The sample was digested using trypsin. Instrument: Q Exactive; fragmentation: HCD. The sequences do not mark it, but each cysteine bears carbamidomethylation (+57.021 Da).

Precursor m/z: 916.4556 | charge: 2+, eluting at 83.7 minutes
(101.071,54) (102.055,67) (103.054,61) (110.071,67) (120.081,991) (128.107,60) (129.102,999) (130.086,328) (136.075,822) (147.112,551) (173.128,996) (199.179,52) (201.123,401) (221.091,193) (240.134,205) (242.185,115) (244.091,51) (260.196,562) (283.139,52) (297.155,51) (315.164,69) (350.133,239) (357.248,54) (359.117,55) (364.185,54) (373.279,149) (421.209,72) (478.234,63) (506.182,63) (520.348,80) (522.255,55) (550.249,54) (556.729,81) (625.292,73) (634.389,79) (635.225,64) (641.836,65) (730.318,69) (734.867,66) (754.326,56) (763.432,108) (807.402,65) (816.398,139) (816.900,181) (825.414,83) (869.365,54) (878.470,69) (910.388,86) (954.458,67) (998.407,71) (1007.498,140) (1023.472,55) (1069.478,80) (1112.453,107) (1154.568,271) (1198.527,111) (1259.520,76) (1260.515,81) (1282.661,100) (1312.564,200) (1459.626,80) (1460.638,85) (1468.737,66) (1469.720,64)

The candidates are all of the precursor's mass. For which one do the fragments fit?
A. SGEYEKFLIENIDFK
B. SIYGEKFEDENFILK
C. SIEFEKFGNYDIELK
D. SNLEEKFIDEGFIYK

Selected: B, SIYGEKFEDENFILK. The counts of b and y ions that match are 3 for A, 24 for B, 4 for C and 2 for D.

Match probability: 99%
Fragment matches: 147.11 = y1, 260.20 = y2, 373.28 = y3, 520.35 = y4, 634.39 = y5, 763.43 = y6, 1007.50 = y8, 1154.57 = y9, 1282.66 = y10, 641.84 = y10^2, 1468.74 = y12, 734.87 = y12^2, 816.40 = y13^2, 201.12 = b2, 364.19 = b3, 421.21 = b4, 550.25 = b5, 825.41 = b7, 954.46 = b8, 1069.48 = b9, 1198.53 = b10, 1312.56 = b11, 1459.63 = b12, 730.32 = b12^2, 129.10 = y1-18, 130.09 = y1-17, 242.19 = y2-18, 807.40 = b7-18, 173.13 = a2, 522.26 = a5, 221.09 = YG internal, 244.09 = EN internal, 297.16 = GEK-18 internal, 315.16 = GEK internal, 350.13 = YGE internal, 359.12 = DEN internal, 506.18 = DENF internal, 102.06 = immonium E, 120.08 = immonium F, 136.08 = immonium Y, 816.90 = y13^2 M+1, 1460.64 = b12 M+1